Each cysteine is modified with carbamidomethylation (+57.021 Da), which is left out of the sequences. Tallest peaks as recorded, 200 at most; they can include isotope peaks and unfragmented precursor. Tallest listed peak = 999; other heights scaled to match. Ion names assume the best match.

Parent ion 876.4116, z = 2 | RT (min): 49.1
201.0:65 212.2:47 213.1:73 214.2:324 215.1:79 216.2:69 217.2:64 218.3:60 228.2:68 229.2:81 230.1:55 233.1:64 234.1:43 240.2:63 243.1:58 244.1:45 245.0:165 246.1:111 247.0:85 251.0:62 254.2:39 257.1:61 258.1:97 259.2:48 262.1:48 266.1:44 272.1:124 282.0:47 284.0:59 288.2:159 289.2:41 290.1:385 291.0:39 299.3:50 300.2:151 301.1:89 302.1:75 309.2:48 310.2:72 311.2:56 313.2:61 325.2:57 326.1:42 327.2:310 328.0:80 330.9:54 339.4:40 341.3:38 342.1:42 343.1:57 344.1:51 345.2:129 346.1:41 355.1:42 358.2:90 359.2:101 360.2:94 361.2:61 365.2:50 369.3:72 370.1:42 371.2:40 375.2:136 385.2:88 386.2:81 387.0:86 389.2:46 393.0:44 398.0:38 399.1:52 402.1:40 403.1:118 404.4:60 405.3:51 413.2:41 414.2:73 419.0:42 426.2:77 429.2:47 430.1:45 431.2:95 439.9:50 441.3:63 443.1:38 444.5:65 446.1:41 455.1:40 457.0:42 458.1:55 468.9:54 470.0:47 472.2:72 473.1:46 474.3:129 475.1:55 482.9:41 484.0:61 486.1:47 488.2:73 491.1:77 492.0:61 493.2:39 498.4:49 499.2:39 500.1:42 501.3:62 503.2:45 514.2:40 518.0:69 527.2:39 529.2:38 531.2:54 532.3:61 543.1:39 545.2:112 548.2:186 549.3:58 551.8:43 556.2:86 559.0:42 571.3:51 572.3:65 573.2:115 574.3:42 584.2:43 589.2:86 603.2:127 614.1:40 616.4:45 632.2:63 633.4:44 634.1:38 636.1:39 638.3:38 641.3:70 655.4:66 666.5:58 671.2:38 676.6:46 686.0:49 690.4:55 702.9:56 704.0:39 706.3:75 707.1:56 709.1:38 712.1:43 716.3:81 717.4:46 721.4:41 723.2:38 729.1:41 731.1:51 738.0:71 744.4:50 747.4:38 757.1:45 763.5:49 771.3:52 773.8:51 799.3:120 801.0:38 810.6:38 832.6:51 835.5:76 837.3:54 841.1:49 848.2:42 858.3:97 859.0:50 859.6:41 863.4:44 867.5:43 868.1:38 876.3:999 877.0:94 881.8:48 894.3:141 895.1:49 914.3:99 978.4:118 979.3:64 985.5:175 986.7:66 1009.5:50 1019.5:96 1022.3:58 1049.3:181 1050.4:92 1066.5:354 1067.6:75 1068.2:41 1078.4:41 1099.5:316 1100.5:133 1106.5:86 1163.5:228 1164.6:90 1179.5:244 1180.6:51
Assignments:
ion	m/z
a3	262.1
b3-H2O	272.1
b3	290.1
y3-H2O	327.2
y3	345.2
a4	375.2
b4-H2O	385.2
b4	403.1
y4	474.3
y4 isotope	475.1
b5-H2O	571.3
b5	589.2
y5	603.2
y6	716.3
y6 isotope	717.4
y7	863.4
precursor-H2O 2+	867.5
y8	978.4
y8 isotope	979.3
y9	1049.3
y9 isotope	1050.4
y10	1163.5
y10 isotope	1164.6
Assignment: TGMLWNADM[+15.9949]IEEVAR
Assignment confidence: very strong
Modifications: oxidation on M9
Chemical formula: C74H118N20O25S2
Calculated monoisotopic mass: 1750.8018 Da
Precursor error: +3.9 ppm
Matched intensity: 18%
Bonds covered: 10 of 14
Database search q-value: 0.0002
Taxon: Bacillus subtilis
Order not fixed by the main ion series: T1-M3, V13-R15

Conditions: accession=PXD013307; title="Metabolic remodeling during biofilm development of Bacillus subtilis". Sampled organism(s): Bacillus subtilis subsp. subtilis NCIB 3610 = ATCC 6051 = DSM 10. Sample details: strain: NCIB 3610; material: pellicle biofilm cells; time: 32 h. Protein digestion was performed with trypsin. The data were collected using HCD fragmentation. MS2 resolution: low (0.5 m/z tolerance).